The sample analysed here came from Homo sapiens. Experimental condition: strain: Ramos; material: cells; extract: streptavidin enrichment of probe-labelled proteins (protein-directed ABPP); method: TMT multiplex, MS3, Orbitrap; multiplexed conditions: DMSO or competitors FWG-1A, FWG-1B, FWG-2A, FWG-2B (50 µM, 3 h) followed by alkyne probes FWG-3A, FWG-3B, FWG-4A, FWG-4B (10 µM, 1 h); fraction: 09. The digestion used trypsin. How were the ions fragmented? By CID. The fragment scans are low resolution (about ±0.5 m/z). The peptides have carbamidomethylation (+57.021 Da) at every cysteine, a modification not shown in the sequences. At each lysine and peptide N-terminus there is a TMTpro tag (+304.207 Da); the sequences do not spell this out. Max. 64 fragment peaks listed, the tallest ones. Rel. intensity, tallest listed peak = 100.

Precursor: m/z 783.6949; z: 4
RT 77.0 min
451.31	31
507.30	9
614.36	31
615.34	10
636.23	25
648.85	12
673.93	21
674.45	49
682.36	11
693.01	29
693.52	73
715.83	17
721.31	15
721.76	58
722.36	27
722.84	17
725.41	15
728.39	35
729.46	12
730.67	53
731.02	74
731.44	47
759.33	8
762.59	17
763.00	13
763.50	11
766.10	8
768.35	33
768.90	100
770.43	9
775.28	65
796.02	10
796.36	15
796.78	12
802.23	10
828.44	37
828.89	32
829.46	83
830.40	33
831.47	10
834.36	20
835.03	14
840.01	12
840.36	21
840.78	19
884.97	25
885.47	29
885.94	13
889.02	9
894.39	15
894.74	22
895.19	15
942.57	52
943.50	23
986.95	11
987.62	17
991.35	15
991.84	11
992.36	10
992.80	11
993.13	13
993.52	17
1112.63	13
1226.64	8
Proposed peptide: SDKNNEFIVIHNGIITNYK
Probability: 99%
Lower-ranked matches: n/a
Modifications: only the fixed ones; Calculated mass: 3130.7597 Da; Intensity explained: 33%; Bonds covered: 12 of 18; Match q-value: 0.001; Precursor neutral mass: 3130.750 Da; Order not fixed by the main ion series: S1-D2, K3-E6, I8-V9, G13-I14
Peaks accounted for: y(1) (451.31), b(2) (507.30), y(2) (614.36), y(2) 13C (615.34), b(6)++ (648.85), y(9)++ (682.36), b(7)++ (722.36), y(3) (728.39), y(3) 13C (729.46), b(14)+++ (731.02), b(9)++ (828.44), y(4) (829.46), y(4) 13C (830.40), b(10)++ (885.47), y(5) (942.57), y(5) 13C (943.50), y(7) (1112.63), y(8) (1226.64)